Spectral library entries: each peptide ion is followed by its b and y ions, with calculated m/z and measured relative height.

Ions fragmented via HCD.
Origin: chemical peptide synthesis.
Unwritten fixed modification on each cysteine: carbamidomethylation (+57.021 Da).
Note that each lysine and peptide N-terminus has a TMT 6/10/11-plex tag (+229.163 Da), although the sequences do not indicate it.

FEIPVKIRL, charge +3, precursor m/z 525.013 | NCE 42
-----
m/z 132.102 I 1 y1
m/z 288.203 I 8 y2
m/z 377.239 I 23 b1
m/z 379.776 I 1 y4^2
m/z 401.287 I 4 y3
m/z 477.837 I 38 y6^2
m/z 506.281 I 100 b2
m/z 534.379 I 16 y7^2
m/z 586.876 I 49 b6^2
m/z 598.900 I 7 y8^2
m/z 619.365 I 60 b3
m/z 643.418 I 16 b7^2
m/z 716.418 I 4 b4
m/z 758.545 I 4 y4
m/z 815.486 I 4 b5
m/z 857.613 I 3 y5
m/z 954.666 I 33 y6
m/z 1067.750 I 3 y7
m/z 1196.793 I 3 y8
-----

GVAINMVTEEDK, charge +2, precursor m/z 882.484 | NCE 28
-----
m/z 287.192 I 16 b1
m/z 376.276 I 100 y1
m/z 386.260 I 37 b2
m/z 457.297 I 47 b3
m/z 491.303 I 20 y2
m/z 570.381 I 39 b4
m/z 620.345 I 17 y3
m/z 684.424 I 23 b5
m/z 749.388 I 10 y4
m/z 815.465 I 23 b6
m/z 850.436 I 33 y5
m/z 914.533 I 26 b7
m/z 949.504 I 18 y6
m/z 1015.581 I 6 b8
m/z 1080.544 I 8 y7
m/z 1144.623 I 7 b9
m/z 1194.587 I 16 y8
m/z 1273.666 I 5 b10
m/z 1307.671 I 5 y9
m/z 1378.708 I 9 y10
m/z 1388.693 I 17 b11
-----

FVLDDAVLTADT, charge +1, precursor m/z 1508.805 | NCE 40
-----
m/z 377.239 I 100 b1
m/z 476.307 I 53 b2
m/z 589.391 I 17 b3
m/z 704.418 I 34 b4
m/z 819.445 I 100 b5
m/z 890.482 I 24 b6
m/z 989.551 I 5 b7
-----

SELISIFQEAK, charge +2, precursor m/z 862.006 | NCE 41
-----
m/z 317.202 I 22 b1
m/z 376.276 I 33 y1
m/z 446.245 I 100 b2
m/z 447.313 I 34 y2
m/z 559.329 I 78 b3
m/z 576.355 I 17 y3
m/z 672.413 I 41 b4
m/z 704.414 I 13 y4
m/z 759.445 I 48 b5
m/z 851.482 I 20 y5
m/z 872.529 I 11 b6
m/z 964.567 I 5 y6
m/z 1019.597 I 7 b7
m/z 1051.599 I 12 y7
m/z 1147.656 I 4 b8
m/z 1164.683 I 4 y8
m/z 1276.699 I 3 b9
m/z 1347.736 I 1 b10
-----

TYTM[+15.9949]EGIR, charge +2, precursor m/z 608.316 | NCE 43
-----
m/z 175.119 I 100 y1
m/z 288.203 I 5 y2
m/z 331.218 I 36 b1
m/z 345.224 I 76 y3
m/z 474.267 I 10 y4
m/z 494.281 I 18 b2
m/z 595.329 I 24 b3
m/z 742.364 I 3 b4
m/z 871.407 I 2 b5
m/z 928.428 I 3 b6
-----

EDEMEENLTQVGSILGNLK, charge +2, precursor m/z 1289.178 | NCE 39
-----
m/z 359.213 I 26 b1
m/z 376.276 I 87 y1
m/z 474.240 I 100 b2
m/z 489.360 I 42 y2
m/z 603.282 I 59 b3
m/z 603.403 I 38 y3
m/z 660.424 I 86 y4
m/z 734.323 I 37 b4
m/z 773.508 I 67 y5
m/z 863.365 I 71 b5
m/z 886.592 I 20 y6
m/z 973.624 I 19 y7
m/z 992.408 I 50 b6
m/z 1030.646 I 61 y8
m/z 1106.451 I 76 b7
m/z 1129.714 I 36 y9
m/z 1219.535 I 40 b8
m/z 1257.773 I 16 y10
m/z 1320.583 I 21 b9
m/z 1448.641 I 19 b10
m/z 1547.710 I 11 b11
-----

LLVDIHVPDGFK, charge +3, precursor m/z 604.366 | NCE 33
-----
m/z 343.254 I 2 b1
m/z 376.276 I 8 y1
m/z 396.726 I 17 y5^2
m/z 446.260 I 5 y6^2
m/z 456.338 I 3 b2
m/z 460.792 I 95 b6^2
m/z 510.326 I 15 b7^2
m/z 523.344 I 2 y2
m/z 555.407 I 2 b3
m/z 571.332 I 3 y8^2
m/z 580.366 I 27 y3
m/z 670.434 I 46 b4
m/z 695.393 I 8 y4
m/z 783.518 I 67 b5
m/z 792.445 I 100 y5
m/z 891.514 I 6 y6
m/z 920.577 I 7 b6
m/z 1019.645 I 2 b7
-----

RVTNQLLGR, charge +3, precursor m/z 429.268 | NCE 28
-----
m/z 175.119 I 44 y1
m/z 193.639 I 12 b1^2
m/z 232.140 I 40 y2
m/z 293.697 I 6 b3^2
m/z 345.224 I 100 y3
m/z 350.719 I 19 b4^2
m/z 414.748 I 82 b5^2
m/z 458.309 I 67 y4
m/z 471.290 I 56 b6^2
m/z 527.832 I 32 b7^2
m/z 556.343 I 32 b8^2
m/z 586.387 I 17 b3
m/z 700.430 I 8 b4
-----

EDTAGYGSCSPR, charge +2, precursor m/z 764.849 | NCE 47
-----
m/z 175.119 I 47 y1
m/z 272.172 I 63 y2
m/z 359.204 I 59 y3
m/z 474.240 I 100 b2
m/z 519.234 I 8 y4
m/z 575.287 I 34 b3
m/z 606.266 I 5 y5
m/z 646.325 I 26 b4
m/z 663.288 I 9 y6
m/z 703.346 I 71 b5
m/z 826.351 I 3 y7
m/z 866.409 I 14 b6
m/z 883.373 I 8 y8
m/z 923.431 I 13 b7
m/z 954.410 I 8 y9
m/z 1010.463 I 5 b8
m/z 1055.458 I 21 y10
m/z 1170.494 I 5 b9
-----